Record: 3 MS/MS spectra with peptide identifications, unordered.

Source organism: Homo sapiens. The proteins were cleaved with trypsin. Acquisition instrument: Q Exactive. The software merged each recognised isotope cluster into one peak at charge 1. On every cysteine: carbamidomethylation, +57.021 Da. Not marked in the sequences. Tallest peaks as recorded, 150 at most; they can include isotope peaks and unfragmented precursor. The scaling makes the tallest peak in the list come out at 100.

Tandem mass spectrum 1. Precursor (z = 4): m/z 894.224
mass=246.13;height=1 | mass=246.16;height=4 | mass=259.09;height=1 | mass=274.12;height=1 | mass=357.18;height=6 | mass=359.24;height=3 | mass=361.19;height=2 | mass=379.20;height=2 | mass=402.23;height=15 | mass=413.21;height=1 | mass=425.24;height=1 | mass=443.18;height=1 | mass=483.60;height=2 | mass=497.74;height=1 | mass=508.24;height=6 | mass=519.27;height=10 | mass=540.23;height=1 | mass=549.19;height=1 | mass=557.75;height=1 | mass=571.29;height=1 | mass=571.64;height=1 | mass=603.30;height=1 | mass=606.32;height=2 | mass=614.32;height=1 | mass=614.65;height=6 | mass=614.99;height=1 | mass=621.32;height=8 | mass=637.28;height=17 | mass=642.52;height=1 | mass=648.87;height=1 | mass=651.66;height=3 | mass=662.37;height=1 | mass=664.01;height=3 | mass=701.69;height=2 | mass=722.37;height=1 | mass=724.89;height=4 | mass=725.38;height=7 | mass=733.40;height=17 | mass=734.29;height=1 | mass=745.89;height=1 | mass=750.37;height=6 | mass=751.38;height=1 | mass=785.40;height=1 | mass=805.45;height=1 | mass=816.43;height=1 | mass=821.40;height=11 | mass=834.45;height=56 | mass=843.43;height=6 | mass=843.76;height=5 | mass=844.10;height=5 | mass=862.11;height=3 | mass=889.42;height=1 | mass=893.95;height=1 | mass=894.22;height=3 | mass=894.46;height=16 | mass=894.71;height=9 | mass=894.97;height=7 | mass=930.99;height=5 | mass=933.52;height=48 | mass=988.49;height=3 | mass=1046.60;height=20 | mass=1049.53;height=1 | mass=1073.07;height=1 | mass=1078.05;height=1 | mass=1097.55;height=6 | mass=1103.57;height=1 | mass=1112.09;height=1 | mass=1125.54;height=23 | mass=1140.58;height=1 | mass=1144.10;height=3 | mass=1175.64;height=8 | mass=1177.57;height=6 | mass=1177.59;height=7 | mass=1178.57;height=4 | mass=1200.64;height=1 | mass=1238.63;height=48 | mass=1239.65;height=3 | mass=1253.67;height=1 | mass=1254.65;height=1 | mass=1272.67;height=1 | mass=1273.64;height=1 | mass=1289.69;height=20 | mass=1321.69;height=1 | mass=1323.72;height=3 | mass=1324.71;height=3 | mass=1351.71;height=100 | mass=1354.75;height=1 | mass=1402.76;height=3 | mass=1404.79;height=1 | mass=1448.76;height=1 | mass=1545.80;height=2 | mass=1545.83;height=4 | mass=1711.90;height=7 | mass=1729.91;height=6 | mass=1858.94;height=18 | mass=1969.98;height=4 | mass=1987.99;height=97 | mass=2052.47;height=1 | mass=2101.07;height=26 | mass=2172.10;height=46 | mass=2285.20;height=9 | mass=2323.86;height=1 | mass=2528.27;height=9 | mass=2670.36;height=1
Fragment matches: 246.16 y2, 259.09 EE internal, 274.12 CL internal, 357.18 LNE internal, 359.24 y3, 379.20 PPPS internal, 443.18 PSEE internal, 483.60 b13^3, 508.24 PPPSE internal, 519.27 y4, 540.23 PPSEE internal, 637.28 PPPSEE internal, 724.89 b13^2, 725.38 b13^2 iso1, 733.40 y6, 816.43 y7-H2O, 834.45 y7, 843.43 b23^3, 843.76 b23^3 iso1, 889.42 b8, 894.22 parent^4, 933.52 y8, 988.49 b9, 1046.60 y9, 1078.05 b20-NH3^2, 1097.55 a10, 1103.57 y20-NH3^2, 1112.09 y20^2, 1125.54 b10, 1175.64 y10, 1238.63 b11, 1272.67 y11-NH3, 1289.69 y11, 1323.72 a12, 1351.71 b12, 1402.76 y12, 1448.76 b13, 1545.83 b14, 1711.90 b16-H2O, 1729.91 b16, 1858.94 b17, 1969.98 b18-H2O, 1987.99 b18, 2101.07 b19, 2172.10 b20, 2285.20 b21, 2528.27 b23
Putative peptide: SGNTFRPEVHLLPPPSEELALNELVTLTCLAR (confidence 99%)

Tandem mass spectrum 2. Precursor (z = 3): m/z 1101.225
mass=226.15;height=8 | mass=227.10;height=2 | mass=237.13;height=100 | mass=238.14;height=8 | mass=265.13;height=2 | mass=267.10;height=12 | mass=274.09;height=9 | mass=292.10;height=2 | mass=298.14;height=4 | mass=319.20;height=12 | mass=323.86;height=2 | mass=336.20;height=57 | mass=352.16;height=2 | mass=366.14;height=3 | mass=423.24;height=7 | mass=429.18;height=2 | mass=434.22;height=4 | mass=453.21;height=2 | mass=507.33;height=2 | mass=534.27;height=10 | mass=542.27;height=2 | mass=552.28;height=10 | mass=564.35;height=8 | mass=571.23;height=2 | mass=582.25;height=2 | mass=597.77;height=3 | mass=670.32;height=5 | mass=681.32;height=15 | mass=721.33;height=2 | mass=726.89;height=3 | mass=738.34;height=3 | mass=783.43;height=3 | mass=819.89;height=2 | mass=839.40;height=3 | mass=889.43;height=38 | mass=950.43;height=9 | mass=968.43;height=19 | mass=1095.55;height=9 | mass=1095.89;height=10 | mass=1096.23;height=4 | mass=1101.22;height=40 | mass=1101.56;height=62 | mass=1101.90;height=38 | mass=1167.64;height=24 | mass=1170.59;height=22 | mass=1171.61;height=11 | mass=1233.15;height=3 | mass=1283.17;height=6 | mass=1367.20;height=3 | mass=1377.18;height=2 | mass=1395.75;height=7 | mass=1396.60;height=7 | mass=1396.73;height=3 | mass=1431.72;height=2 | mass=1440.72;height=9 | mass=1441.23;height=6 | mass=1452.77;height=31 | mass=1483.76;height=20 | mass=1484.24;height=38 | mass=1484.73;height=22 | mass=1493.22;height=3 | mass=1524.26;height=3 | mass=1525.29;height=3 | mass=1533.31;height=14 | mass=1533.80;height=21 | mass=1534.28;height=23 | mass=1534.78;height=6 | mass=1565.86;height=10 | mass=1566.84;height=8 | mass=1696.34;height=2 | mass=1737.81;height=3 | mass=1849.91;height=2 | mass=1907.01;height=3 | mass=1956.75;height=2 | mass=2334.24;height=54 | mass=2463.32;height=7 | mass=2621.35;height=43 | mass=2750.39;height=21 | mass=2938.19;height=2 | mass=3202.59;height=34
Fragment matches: 226.15 PK internal, 227.10 EP internal, 237.13 b2, 238.14 b2 iso1, 298.14 PEA internal, 319.20 y3, 336.20 b3, 352.16 y7-H2O^2, 423.24 b4, 429.18 PEAM internal, 434.22 y4, 453.21 HVSE internal, 507.33 PKPAL internal, 534.27 b5-H2O, 552.28 b5, 571.23 PAGTED internal, 597.77 b11^2, 670.32 PEAMLQ internal, 681.32 b6, 721.33 y7, 726.89 y15^2, 738.34 b7, 783.43 y16^2, 839.40 b8, 889.43 y9, 950.43 b9-H2O, 968.43 b9, 1095.55 parent-NH3^3, 1101.22 parent^3, 1101.56 parent^3 iso1, 1170.59 y12, 1367.20 y27-NH3^2, 1395.75 y14, 1396.60 b13, 1452.77 y15, 1524.26 y30-H2O^2, 1565.86 y16, 1849.91 b17, 2334.24 y23, 2621.35 y26, 2750.39 y27, 3202.59 y31
Putative peptide: VHVSEEGTEPEAMLQVLGPKPALPAGTEDTAK (confidence 99%)

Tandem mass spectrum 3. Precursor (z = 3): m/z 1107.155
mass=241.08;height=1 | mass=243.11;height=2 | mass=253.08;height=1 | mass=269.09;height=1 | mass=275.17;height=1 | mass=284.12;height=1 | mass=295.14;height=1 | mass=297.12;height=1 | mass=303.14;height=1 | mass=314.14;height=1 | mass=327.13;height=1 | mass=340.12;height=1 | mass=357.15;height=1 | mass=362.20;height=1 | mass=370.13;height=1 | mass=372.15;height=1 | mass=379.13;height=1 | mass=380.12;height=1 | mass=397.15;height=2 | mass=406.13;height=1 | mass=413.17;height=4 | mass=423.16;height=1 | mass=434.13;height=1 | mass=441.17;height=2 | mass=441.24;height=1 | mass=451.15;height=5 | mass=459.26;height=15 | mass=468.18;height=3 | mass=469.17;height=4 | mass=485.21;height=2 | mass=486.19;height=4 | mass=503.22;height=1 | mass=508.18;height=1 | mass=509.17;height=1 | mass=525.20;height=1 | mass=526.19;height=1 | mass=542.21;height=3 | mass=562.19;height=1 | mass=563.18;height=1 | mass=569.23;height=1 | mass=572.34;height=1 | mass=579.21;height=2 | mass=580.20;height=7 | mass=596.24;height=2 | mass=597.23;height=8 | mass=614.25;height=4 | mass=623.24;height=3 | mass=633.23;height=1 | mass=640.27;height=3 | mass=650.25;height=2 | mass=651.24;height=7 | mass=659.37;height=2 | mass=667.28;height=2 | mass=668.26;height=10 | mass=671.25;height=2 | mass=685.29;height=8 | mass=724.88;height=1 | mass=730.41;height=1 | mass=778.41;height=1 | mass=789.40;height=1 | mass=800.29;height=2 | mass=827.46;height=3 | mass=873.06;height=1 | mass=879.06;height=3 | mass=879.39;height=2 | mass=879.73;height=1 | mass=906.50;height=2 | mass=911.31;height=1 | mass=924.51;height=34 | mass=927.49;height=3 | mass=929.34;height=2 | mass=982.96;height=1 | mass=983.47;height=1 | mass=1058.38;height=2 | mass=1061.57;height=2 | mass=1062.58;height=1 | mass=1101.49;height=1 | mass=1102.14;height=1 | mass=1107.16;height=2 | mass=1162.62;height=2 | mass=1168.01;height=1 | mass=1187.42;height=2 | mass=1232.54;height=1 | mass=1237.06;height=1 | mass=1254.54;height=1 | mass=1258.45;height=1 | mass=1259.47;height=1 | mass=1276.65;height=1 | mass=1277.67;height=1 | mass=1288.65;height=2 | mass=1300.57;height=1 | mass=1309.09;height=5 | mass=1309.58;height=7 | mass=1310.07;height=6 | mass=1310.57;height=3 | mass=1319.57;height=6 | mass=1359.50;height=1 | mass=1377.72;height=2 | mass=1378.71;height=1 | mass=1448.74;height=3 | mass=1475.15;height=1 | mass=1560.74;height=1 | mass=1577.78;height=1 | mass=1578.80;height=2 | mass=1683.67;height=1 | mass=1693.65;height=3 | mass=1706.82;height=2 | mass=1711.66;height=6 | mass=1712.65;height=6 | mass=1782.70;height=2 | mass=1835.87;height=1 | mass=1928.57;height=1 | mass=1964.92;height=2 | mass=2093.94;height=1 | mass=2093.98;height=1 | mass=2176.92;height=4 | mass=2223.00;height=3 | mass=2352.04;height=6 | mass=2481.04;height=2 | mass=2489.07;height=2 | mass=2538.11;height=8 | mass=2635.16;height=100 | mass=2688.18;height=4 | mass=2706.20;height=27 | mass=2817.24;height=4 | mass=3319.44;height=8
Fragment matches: 243.11 NQ internal, 275.17 y2, 284.12 PGE internal, 314.14 NQA internal, 357.15 NNQ internal, 362.20 y3, 372.15 b4, 413.17 PGEE internal, 441.24 y4-H2O, 459.26 y4, 468.18 b5-H2O, 469.17 b5-NH3, 486.19 b5, 542.21 PGEEE internal, 572.34 y5, 596.24 b6-H2O, 597.23 b6-NH3, 614.25 b6, 659.37 y6, 667.28 b7-H2O, 668.26 b7-NH3, 671.25 PGEEEE internal, 685.29 b7, 724.88 y14^2, 730.41 y7, 789.40 y15^2, 827.46 y8, 906.50 y9-H2O, 924.51 y9, 982.96 y18^2, 983.47 y18^2 iso1, 1061.57 y10, 1162.62 y11, 1168.01 y21-NH3^2, 1232.54 y22-NH3^2, 1276.65 y12, 1309.09 y24-H2O^2, 1377.72 y13, 1378.71 y13 iso1, 1448.74 y14, 1577.78 y15, 1706.82 y16, 1835.87 y17, 1964.92 y18, 2093.94 y19, 2223.00 y20, 2352.04 y21, 2538.11 y23, 2635.16 y24, 2688.18 y25-H2O, 2706.20 y25, 2817.24 y26-NH3, 3319.44 parent
Putative peptide: AEGNNQAPGEEEEEEEEATNTHPPASLPSQK (confidence 99%)